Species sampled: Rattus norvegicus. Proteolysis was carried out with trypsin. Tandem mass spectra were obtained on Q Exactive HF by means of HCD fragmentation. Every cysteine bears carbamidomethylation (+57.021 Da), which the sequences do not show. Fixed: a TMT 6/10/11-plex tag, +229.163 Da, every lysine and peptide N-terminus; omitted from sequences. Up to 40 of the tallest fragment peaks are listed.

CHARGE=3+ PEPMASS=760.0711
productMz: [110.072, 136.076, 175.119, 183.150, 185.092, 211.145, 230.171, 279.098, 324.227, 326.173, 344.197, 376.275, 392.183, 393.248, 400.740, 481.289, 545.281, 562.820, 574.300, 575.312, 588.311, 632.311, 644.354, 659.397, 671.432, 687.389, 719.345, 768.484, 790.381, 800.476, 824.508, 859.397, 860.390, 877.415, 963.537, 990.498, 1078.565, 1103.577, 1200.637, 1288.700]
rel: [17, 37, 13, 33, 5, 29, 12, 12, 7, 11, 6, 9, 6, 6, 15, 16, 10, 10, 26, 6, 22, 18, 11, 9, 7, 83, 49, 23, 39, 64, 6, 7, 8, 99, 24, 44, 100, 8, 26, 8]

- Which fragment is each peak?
  175.119 y1 +R, 545.281 y4 +NQQ, 632.311 y5 +S, 719.345 y6 +S, 790.381 y7 +A, 877.415 y8 +S, 990.498 y9 +L, 1103.577 y10 +L, 1200.637 y11 +P, 574.300 b3 +ETN, 687.389 b4 +L, 800.476 b5 +L, 963.537 b6 +Y, 1078.565 b7 +D, 1288.700 b9 +PL, 859.397 y8-H2O, 860.390 y8-NH3, 659.397 a4, 183.150 internal PL-CO, 211.145 internal PL, 279.098 internal YD, 324.227 internal PLL, 326.173 internal DPL, 392.183 internal LYD, 136.076 immonium Y, 230.171 whole tag

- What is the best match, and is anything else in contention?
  {"ETNLLYDPLLSASSNQQR": 0.99}